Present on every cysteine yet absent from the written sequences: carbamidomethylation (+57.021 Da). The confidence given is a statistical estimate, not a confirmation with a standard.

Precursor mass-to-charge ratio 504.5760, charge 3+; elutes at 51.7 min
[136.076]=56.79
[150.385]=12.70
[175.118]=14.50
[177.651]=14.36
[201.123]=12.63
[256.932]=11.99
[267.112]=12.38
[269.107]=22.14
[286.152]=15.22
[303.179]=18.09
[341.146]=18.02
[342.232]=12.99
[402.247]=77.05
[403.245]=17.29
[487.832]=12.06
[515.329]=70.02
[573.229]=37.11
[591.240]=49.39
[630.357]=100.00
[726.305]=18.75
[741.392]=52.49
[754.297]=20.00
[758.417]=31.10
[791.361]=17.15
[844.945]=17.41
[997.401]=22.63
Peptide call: YPGGESYQDLVQR
ID confidence: 99%
Alternative assignments: none
Intensity explained: 79%
Bonds covered: 7 of 12
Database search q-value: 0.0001
Source protein: 6-phosphofructo-2-kinase/fructose-2,6-bisphosphatase 2 (Pfkfb2, Q9JJH5)
Position in protein: 363-375
Species: Rattus norvegicus
Precursor neutral mass: 1510.706 Da
Residues the ladder does not order: Y1-S6
Identified fragments: 175.118: y1; 303.179: y2; 402.247: y3; 515.329: y4; 630.357: y5; 758.417: y6; 591.240: b6; 754.297: b7; 997.401: b9; 286.152: y2-17; 741.392: y6-17; 573.229: b6-18; 726.305: a7; 341.146: int(PGGE); 136.076: Imm-Y

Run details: Origin (species): Rattus norvegicus. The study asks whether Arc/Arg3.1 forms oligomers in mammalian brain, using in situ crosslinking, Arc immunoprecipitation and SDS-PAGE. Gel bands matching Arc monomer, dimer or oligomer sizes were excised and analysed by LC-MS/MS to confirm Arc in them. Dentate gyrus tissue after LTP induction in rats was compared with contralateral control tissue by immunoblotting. Digestion enzyme: trypsin. Mass spectrometer: Orbitrap Exploris 480. Fragmentation method: HCD.